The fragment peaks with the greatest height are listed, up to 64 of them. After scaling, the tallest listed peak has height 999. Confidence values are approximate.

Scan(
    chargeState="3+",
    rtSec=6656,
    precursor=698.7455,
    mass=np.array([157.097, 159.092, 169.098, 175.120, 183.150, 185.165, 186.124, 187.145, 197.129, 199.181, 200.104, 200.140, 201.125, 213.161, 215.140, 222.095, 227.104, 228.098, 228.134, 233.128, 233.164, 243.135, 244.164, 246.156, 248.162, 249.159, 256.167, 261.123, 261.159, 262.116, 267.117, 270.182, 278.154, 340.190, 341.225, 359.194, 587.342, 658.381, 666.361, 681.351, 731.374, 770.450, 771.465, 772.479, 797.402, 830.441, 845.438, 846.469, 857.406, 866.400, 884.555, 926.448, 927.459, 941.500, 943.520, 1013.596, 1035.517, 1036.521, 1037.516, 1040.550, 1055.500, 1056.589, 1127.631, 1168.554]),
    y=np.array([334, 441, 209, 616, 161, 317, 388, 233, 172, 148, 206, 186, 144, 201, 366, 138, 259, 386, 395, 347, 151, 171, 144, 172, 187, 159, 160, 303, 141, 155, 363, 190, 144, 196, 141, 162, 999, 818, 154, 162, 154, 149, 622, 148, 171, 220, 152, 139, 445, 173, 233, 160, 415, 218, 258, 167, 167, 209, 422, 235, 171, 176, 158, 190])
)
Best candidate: GVLTAIK[Carbamidomethyl]NINELIAPELTK (70%)
Precursor neutral mass: 2093.215 Da
Interpreted peaks: b2 157.097; y2 248.162; b3 270.182; internal-PEL 340.190; y5 587.342; y6 658.381; y13^2+ 770.450; y7 771.465; y8 884.555; y9 1013.596; y10 1127.631

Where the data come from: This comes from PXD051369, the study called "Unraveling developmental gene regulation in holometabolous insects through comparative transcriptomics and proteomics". This sample is of Bombyx mori origin. Experimental condition: material: whole animal; time: pupa, day 3 post-pupation; stage: pupa. Enzyme: trypsin. Which instrument and fragmentation? Orbitrap Exploris 480 and HCD.